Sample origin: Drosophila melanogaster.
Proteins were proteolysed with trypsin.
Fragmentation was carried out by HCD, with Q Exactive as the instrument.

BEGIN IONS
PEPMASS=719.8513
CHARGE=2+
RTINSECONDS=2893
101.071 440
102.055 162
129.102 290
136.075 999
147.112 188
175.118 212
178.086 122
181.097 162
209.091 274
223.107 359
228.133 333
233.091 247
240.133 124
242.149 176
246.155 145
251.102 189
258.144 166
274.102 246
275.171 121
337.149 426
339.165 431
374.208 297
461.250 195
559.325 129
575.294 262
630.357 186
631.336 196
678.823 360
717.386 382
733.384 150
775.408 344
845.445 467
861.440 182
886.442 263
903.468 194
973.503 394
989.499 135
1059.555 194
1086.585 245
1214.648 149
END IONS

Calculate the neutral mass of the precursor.
By the relation M = (m/z − 1.00728) × 2, M is 1437.688 Da.

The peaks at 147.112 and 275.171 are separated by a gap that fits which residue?
A residue mass of 128.059, that of glutamine (Q), matches the observed gap of 128.059.

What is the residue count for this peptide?
12 amino acid residues.

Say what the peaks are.
y1 +K 147.112
y2 +Q 275.171
y3 +W 461.250
y4 +N 575.294
y6 +SL 775.408
y7 +Q 903.468
y9 +GV 1059.555
b2 +YS 251.102
y1-H2O 129.102
y2-NH3 258.144
y7-NH3 886.442
b2-H2O 233.091
a2 223.107
int(SEG) 274.102
immonium Q 101.071
immonium E 102.055
immonium Y 136.075

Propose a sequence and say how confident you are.
YSEGVQSLNWQK (0.99)

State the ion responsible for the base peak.
m/z 136.075 is assigned as immonium Y, that is, the immonium ion of tyrosine.

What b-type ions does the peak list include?
b2.